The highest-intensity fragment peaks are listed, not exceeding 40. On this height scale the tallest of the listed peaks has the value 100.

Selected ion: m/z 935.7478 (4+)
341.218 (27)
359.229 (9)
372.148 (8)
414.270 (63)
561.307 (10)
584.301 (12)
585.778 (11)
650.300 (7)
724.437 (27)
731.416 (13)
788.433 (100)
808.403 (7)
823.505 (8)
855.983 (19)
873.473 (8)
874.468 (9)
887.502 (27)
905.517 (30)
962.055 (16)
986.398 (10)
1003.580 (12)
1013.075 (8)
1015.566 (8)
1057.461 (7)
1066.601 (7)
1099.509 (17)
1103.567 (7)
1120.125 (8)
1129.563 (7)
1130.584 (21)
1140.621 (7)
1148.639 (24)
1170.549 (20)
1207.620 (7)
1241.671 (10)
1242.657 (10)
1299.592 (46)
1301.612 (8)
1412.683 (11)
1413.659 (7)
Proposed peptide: VVGTEALIHAVLHLEQVLTTGGGWQDQVGGLM(+15.99)PGIK, probable
Mods: oxidation on M32
Elemental formula: C167H271N45O50S
Error: -3.9 ppm
Share of listed intensity explained: 64%
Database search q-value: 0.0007
Order not shown by the fragments: V1-Q16, G30-L31, P33-K36
Peak labels: internal QVL = 341.218, y4 = 414.270, y5 = 561.307, y8-CH4SO = 724.437, y7 = 731.416, y8 = 788.433, y16++ = 808.403, y9-CH4SO = 823.505, b16++ = 855.983, y9 = 887.502, b17++ = 905.517, b18++ = 962.055, b19-H2O++ = 1003.580, y10 = 1015.566, b22++ = 1120.125, y11 = 1130.584, b23++ = 1148.639, b24++ = 1241.671

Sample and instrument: Organisms in this study: Callithrix jacchus and Mus musculus. Sample details: health: normal; time: adult; extract: postsynaptic density fraction. Proteolysis: trypsin. Instrument and fragmentation method: Q Exactive HF-X, HCD.